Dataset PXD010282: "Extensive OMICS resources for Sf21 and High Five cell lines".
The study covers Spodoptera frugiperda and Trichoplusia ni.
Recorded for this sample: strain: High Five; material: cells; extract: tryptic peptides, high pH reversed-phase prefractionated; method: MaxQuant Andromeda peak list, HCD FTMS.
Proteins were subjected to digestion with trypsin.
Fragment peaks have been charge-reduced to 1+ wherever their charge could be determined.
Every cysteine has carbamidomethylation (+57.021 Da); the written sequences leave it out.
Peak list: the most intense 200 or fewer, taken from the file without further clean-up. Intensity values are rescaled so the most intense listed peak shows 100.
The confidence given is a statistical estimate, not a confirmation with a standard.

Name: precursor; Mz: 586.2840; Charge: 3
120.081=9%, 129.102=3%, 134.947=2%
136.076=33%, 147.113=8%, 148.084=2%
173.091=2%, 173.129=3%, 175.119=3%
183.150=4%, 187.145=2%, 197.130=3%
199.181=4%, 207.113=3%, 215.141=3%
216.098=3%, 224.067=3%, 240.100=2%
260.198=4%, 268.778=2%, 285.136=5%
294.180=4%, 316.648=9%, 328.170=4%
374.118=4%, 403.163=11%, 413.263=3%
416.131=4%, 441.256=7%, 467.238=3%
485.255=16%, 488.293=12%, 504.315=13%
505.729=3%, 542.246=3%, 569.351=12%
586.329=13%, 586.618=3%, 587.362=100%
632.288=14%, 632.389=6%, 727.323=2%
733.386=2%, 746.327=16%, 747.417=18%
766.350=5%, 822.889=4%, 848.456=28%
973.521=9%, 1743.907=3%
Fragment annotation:
- F immonium, 120.081
- y1-H2O, 129.102
- Y immonium, 136.076
- y1, 147.113
- b2, 285.136
- y2, 294.180
- b5^2, 316.648
- b4-H2O, 467.238
- b4, 485.255
- y4, 504.315
- b8^2, 505.729
- b5, 632.288
- y6, 632.389
- b6, 746.327
- y7, 747.417
- y8, 848.456
Leading candidate: HFTVM(+15.99)NYTDGAPLFK (prob. 0.99)
Elemental formula: C81H117N19O23S
Theoretical neutral mass: 1755.8290 Da
Precursor mass error: +0.6 ppm
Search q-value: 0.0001
Protein's organism: Trichoplusia ni
Order taken from the database: H1-F2, T3-V4, G10-A11, P12-L13